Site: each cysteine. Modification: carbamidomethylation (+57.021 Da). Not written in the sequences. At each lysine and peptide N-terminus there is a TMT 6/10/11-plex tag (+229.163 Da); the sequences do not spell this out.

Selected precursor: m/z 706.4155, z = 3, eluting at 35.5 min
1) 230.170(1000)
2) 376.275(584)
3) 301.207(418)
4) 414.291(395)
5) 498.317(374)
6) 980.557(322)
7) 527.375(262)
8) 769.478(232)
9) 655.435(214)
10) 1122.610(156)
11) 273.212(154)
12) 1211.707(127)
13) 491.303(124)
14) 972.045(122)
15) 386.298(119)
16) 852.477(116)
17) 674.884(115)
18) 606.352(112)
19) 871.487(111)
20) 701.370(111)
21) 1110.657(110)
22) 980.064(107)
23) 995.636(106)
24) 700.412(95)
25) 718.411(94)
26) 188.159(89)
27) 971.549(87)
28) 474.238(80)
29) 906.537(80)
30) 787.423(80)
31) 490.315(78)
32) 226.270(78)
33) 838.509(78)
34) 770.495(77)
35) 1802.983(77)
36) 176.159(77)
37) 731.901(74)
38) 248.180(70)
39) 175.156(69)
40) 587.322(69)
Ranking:
1. AILQNHTDFKDK (prob. 0.99)
Modifications: only the fixed ones
Monoisotopic mass: 2116.2249 Da
Mass error: -0.1 ppm
Bonds covered: 10 of 11
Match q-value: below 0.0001
Protein match: Histone-arginine methyltransferase CARM1 (CARM1, Q86X55)
Observed mass: 2116.225 Da
Fragment annotation: whole tag at 230.170; a1 at 273.212; b1 at 301.207; y1 at 376.275; a2 at 386.298; b2 at 414.291; y2 at 491.303; y4++ at 498.317; b3 at 527.375; y6++ at 606.352; b4 at 655.435; y7++ at 674.884; p-H2O+++ at 700.412; y8++ at 731.901; b5 at 769.478; y9-NH3++ at 787.423; y10++ at 852.477; b11++ at 871.487; b6 at 906.537; y4 at 995.636; y5 at 1110.657; b8 at 1122.610; y6 at 1211.707

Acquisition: Source organism: Homo sapiens. Sample conditions: strain: SaOS-2; material: osteosarcoma cells; tmt mix: MST4 overexpression and empty vector control, three replicates each. The digestion used trypsin. The mass spectrometer used was Orbitrap Fusion, with HCD as the fragmentation method.